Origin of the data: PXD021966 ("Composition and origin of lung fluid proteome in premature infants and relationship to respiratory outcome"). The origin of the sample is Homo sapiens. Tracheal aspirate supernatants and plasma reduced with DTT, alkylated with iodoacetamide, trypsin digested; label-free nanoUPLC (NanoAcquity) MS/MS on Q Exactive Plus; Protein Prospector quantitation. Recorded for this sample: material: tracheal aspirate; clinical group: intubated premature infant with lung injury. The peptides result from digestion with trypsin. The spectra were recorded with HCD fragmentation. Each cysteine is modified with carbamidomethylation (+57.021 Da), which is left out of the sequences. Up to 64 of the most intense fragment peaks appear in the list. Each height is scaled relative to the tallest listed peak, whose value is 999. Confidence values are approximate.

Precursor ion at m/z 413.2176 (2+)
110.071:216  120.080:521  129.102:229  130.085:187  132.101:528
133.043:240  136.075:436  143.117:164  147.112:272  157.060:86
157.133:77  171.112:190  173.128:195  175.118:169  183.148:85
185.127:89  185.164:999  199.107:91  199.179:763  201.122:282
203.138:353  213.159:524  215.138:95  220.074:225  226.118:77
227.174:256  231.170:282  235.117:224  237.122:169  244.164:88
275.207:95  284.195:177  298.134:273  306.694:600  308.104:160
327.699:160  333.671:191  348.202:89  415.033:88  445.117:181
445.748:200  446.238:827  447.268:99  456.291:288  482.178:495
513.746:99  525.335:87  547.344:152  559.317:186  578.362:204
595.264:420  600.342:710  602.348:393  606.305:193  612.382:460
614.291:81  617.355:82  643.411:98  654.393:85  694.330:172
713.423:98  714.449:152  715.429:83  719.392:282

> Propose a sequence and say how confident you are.
CSPHLVL, high, 90%

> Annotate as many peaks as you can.
110.071	imm. H
132.101	y(1)
133.043	a(1)
213.159	y(2)-H2O
220.074	a(2)
231.170	y(2)
298.134	b(5)++
482.178	b(4)
578.362	y(5)
595.264	b(5)
694.330	b(6)

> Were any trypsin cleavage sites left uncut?
No missed cleavages.